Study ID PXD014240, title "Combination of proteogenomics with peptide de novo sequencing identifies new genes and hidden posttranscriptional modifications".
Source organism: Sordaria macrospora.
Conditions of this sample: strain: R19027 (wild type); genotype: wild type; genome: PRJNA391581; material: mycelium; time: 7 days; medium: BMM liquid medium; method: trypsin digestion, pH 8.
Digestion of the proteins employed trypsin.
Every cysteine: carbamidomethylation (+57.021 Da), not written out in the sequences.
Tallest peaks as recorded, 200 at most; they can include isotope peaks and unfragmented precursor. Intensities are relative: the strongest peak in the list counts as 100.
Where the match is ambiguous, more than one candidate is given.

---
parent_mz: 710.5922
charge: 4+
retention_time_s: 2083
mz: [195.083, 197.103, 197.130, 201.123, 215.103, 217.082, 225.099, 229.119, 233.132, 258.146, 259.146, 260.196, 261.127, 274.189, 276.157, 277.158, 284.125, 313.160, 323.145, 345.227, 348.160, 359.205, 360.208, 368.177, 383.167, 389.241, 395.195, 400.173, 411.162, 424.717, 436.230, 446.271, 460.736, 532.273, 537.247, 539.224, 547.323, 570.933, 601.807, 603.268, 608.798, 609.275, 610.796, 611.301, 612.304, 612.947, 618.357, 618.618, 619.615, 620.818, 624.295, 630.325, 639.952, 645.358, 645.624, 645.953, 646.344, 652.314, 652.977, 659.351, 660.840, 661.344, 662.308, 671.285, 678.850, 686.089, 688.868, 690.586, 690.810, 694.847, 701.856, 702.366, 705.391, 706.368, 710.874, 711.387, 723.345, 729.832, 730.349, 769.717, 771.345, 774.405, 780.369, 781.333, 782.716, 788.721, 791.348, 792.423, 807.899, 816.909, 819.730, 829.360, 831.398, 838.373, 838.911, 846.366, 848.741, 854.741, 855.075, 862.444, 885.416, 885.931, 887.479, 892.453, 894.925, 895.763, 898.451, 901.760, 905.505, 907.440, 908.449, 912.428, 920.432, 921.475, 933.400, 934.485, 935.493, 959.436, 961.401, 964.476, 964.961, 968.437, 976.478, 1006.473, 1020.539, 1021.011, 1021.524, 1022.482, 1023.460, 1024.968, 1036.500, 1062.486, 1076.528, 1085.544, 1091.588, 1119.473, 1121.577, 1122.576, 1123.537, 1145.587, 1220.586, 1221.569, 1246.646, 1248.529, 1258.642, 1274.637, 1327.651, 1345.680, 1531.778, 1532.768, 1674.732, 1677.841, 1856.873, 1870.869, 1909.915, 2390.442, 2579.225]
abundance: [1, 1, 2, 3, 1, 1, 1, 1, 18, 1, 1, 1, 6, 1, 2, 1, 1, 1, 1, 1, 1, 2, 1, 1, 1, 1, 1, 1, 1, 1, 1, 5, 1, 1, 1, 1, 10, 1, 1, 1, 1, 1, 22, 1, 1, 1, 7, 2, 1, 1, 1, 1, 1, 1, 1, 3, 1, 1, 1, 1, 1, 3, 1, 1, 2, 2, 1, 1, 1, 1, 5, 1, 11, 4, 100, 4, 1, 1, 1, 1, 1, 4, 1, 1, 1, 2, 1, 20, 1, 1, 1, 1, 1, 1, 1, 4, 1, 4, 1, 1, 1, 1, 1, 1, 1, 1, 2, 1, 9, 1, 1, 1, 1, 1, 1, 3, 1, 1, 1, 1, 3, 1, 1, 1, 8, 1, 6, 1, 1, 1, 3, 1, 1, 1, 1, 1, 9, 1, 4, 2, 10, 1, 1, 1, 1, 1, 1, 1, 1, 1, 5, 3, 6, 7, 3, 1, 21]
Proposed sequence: M[Oxidation]LSEGHQIASHTWSHTDLSSATTAVR
Posterior probability: 99%
PTMs: oxidation on M1; Formula: C119H187N37O42S; Calculated mass: 2838.3355 Da; Precursor mass error: +1.5 ppm; Explained intensity: 38%; Protein match: NodB homology domain-containing protein (SMACR_07866, A0A8S8ZJE6); Organism: Sordaria macrospora; Order taken from the database: M1-L2, E4-H6, V25-R26
Annotated peaks: 2579.225 [y24]; 792.423 [y8]; 233.132 [a2]; 705.391 [y7]; 547.323 [y5]; 1121.577 [y11]; 905.505 [y9]; 1020.539 [y10]; 618.357 [y6]; 1856.873 [y17]; 261.127 [b2]; 446.271 [y4]; 774.405 [y8-18]; 1909.915 [y18-18]; 201.123 [int LS]; 197.130 [b2-64]; 645.624 [b17(3+)]; 345.227 [y3]; 348.160 [b3]; 964.476 [y18(2+)]; 1076.528 [y20-17(2+)]; 1345.680 [y13]; 620.818 [y12-18(2+)]; 1021.011 [y19(2+)]; 1258.642 [y12]; 885.416 [y16(2+)]; 816.909 [y15(2+)]; 225.099 [int SH]; 1531.778 [y14]; 411.162 [int SEGH]; 887.479 [y9-18]; 671.285 [b6]; 217.082 [int SE]; 400.173 [b7(2+)]; 831.398 [y23(3+)]; 1327.651 [y13-18]; 791.348 [b14(2+)]; 912.428 [b8]; 1532.768 [y14 iso1]; 920.432 [y17-17(2+)]; 781.333 [b7-18]; 807.899 [y15-18(2+)]; 323.145 [int GHQ]; 436.230 [int GHQI]; 229.119 [int DL]; 274.189 [y2]; 197.103 [int SH-28]; 1122.576 [y11 iso1]